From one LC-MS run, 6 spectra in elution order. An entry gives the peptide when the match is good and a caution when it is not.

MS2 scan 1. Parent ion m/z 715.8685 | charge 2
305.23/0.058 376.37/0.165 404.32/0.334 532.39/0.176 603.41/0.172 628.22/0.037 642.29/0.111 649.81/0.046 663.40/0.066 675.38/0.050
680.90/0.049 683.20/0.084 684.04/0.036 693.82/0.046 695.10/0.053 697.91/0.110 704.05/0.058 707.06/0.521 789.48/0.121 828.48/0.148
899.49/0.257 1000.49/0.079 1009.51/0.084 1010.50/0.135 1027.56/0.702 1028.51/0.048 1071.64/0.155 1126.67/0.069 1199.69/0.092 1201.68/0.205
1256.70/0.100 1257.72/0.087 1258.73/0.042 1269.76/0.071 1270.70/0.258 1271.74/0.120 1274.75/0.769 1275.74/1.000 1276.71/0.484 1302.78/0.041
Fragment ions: nothing assigned
What it could be: no reliable match

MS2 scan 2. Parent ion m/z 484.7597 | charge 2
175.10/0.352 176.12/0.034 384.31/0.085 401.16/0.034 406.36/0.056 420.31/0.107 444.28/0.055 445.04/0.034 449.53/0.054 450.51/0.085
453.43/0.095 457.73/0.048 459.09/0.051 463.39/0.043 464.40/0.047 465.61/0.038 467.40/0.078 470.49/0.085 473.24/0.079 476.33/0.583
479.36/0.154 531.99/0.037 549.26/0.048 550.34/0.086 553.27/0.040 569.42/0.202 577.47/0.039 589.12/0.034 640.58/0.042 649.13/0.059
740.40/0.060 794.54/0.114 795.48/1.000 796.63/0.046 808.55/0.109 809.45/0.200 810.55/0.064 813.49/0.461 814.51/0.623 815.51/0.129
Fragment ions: nothing assigned
What it could be: no reliable match

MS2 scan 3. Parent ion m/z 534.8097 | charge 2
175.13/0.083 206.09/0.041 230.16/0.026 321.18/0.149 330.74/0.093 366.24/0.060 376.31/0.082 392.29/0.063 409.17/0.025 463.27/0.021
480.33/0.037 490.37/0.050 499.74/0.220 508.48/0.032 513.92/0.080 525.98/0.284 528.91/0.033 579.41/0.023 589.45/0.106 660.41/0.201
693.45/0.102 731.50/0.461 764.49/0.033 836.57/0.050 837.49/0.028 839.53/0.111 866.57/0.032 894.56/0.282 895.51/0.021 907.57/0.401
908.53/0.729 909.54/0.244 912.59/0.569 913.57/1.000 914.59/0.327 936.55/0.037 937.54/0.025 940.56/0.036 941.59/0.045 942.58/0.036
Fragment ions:
* 175.13 = y1 +R
* 409.17 = y3 +AY
* 480.33 = y4 +A
* 579.41 = y5 +V
* 693.45 = y6 +N
* 376.31 = b1 +(+304.21)-A
* 490.37 = b2 +N
* 589.45 = b3 +V
* 660.41 = b4 +A
* 731.50 = b5 +A
* 894.56 = b6 +Y
* 321.18 = y2-NH3
* 392.29 = y3-NH3
* 463.27 = y4-NH3
* 866.57 = a6
* 525.98 = precursor-H2O++
* 895.51 = b6 isotope
What it could be:
- (+304.21)-ANVAAYR (fairly confident, 95%)
Stretches of unproven order: none

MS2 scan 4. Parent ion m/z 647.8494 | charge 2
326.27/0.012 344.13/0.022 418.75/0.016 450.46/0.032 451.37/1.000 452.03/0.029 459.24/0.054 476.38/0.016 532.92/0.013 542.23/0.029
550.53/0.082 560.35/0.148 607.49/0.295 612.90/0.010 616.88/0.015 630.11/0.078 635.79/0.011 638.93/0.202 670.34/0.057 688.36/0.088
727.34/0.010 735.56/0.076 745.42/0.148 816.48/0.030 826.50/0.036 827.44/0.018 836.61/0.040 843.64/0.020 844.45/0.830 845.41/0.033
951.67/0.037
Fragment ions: nothing assigned
What it could be: unassigned

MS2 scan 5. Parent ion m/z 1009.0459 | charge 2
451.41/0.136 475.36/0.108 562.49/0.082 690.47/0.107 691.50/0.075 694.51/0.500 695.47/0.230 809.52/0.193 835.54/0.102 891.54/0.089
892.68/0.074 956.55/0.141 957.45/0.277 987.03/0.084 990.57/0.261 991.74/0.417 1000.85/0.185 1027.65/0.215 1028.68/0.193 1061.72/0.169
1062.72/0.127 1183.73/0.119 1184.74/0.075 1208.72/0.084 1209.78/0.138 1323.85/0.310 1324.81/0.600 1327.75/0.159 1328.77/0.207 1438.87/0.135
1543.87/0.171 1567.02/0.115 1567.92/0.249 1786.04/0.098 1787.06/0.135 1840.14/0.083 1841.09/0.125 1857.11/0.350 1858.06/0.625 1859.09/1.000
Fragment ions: nothing assigned
What it could be: no reliable match

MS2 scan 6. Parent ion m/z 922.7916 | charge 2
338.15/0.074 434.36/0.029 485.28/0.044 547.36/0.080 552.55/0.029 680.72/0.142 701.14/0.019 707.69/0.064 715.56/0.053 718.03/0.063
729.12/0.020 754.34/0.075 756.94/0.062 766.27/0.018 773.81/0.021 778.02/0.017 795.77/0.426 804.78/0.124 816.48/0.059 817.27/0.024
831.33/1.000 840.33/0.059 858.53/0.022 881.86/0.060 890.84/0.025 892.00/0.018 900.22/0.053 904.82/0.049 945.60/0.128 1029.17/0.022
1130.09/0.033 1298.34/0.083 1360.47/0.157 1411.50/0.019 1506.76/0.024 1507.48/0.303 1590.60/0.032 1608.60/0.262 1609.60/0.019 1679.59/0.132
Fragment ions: nothing assigned
What it could be: unknown

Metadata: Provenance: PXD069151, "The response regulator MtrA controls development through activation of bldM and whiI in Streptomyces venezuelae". In terms of species, the sample is from Streptomyces venezuelae. Mycelium from 5-day agar colonies lysed (SDS, French press, boiling), methanol/chloroform precipitated, trypsin digested, TMT16plex (12 channels) labelled, pooled, high-pH reversed-phase fractionated, analysed on Orbitrap Eclipse with RTS. The sample: strain: NRRL B-65442; material: mycelium from agar colonies; time: 5 days; mixed channels: wild type and mtrA deletion, each on MYM agar and R2YE agar; genome: NZ_CP018074.1. Enzymatic digestion was performed using trypsin. Instrument: Orbitrap Eclipse; fragmentation: CID. The fragment scans are low resolution (about ±0.5 m/z).